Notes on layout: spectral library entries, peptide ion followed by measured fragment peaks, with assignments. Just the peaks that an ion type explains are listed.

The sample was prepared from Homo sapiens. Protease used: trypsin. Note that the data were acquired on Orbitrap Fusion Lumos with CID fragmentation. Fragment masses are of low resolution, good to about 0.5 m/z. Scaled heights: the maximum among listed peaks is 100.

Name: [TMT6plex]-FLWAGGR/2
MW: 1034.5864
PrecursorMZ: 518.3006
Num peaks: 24
289.13 11 y3
343.04 14 y4-NH3
349.17 25 a1
360.08 20 y4
377.14 73 b1
378.07 5 b1 13C
462.13 11 a2
490.18 73 b2
491.12 6 b2 13C
509.26 100 precursor-H2O++
546.14 50 y5
547.13 7 y5 13C
648.20 11 a3
659.13 82 y6
660.13 16 y6 13C
676.22 59 b3
677.33 10 b3 13C
719.31 7 a4
747.28 94 b4
748.37 12 b4 13C
804.30 46 b5
805.30 5 b5 13C
861.34 59 b6
862.49 9 b6 13C
Estimated confidence: 99%

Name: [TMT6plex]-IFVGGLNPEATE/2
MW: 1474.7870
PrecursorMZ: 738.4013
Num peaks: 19
490.24 3 b2
528.08 6 y5-H2O
546.09 24 y5
546.97 4 y5 13C
589.24 7 b3
642.05 3 y6-H2O
660.12 11 y6
661.17 4 y6 13C
685.21 11 b5-H2O
729.45 100 precursor-H2O++
816.39 13 b6
817.50 4 b6 13C
887.34 7 y9
930.37 42 b7
931.51 15 b7 13C
1156.41 5 b9
1157.43 3 b9 13C
1227.49 14 b10
1228.49 8 b10 13C
Estimated confidence: 99%

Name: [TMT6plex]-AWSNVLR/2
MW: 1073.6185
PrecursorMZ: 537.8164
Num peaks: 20
174.78 11 y1
273.19 13 a1
288.26 4 y2
301.18 20 b1
387.12 4 y3
459.06 6 a2
484.15 6 y4-NH3
487.08 13 b2
501.15 6 y4
528.81 68 precursor-H2O++
574.10 9 b3
588.16 14 y5
688.22 52 b4
689.20 8 b4 13C
774.29 47 y6
775.26 12 y6 13C
787.23 100 b5
788.29 18 b5 13C
872.41 5 a6
900.40 96 b6
Estimated confidence: 99%